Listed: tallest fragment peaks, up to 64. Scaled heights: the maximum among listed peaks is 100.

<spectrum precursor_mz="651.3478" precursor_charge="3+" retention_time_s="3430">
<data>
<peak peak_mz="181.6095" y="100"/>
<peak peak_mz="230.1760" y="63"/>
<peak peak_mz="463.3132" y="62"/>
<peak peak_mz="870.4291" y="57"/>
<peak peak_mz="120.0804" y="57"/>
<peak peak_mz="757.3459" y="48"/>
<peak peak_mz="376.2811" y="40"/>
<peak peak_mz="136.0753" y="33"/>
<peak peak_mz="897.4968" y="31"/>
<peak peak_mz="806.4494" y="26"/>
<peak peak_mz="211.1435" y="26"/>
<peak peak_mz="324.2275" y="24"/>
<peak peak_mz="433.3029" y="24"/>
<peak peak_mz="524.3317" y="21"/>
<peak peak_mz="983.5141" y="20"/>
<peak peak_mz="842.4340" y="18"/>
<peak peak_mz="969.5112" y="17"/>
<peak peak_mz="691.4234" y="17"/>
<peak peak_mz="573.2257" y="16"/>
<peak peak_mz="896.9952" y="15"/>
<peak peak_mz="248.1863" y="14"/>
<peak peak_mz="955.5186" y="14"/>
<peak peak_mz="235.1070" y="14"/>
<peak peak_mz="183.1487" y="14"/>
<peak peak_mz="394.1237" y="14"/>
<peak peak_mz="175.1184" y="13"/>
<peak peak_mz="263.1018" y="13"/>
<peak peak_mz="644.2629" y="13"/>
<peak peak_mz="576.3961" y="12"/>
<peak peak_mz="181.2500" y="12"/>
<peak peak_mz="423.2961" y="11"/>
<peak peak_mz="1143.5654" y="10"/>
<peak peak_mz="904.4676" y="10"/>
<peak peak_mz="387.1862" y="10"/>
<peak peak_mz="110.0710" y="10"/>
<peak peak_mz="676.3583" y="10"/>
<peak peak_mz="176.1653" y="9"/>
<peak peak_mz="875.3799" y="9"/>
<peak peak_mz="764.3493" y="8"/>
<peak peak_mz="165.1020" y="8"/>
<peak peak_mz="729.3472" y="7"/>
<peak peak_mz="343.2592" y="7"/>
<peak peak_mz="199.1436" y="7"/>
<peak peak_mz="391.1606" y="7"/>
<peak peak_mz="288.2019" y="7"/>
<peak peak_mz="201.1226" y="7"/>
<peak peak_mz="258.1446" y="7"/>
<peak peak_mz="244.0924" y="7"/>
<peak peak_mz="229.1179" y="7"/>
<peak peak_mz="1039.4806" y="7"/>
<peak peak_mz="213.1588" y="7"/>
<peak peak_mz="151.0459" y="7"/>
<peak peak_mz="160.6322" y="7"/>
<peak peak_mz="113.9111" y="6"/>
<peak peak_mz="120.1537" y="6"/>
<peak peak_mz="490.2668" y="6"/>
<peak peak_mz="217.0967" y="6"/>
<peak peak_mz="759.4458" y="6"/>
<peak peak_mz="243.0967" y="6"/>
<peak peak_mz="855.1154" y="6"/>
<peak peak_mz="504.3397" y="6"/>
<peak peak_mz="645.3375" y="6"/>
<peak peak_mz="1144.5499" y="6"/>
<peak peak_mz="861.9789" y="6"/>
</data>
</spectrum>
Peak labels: Imm-Y (136.08) | y1 (376.28) | YDD internal (394.12) | y2 (463.31) | b5 (573.23) | y3 (576.40) | b6 (644.26) | parent-H2O^3+ (645.34) | y4 (691.42) | b7 (757.35) | y5 (806.45) | a8 (842.43) | b8 (870.43) | a9 (955.52) | y6 (969.51) | b9 (983.51)
Putative peptide: DRGEDALIIYDDLSK[TMT6plex]
Conf.: 0.99
Next best: none in contention
Modified residues: a TMT 6/10/11-plex tag on K15 | Chemical formula: C82[13C]4H139N20[15N]O30 | Precursor error: +5.9 ppm | Cleavages seen: 10 of 14 | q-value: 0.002 | From protein: ATP synthase subunit alpha (atpA, P0ABB2) | Observed mass: 1951.022 Da

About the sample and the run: Taxon: Escherichia coli. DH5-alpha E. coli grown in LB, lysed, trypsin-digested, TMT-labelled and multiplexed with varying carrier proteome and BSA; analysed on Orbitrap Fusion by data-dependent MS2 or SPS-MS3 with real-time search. The sample: strain: DH5-alpha; material: cell lysate digest; medium: LB broth. Digestion was done with trypsin. Fragmentation by HCD; spectra measured on Orbitrap Fusion.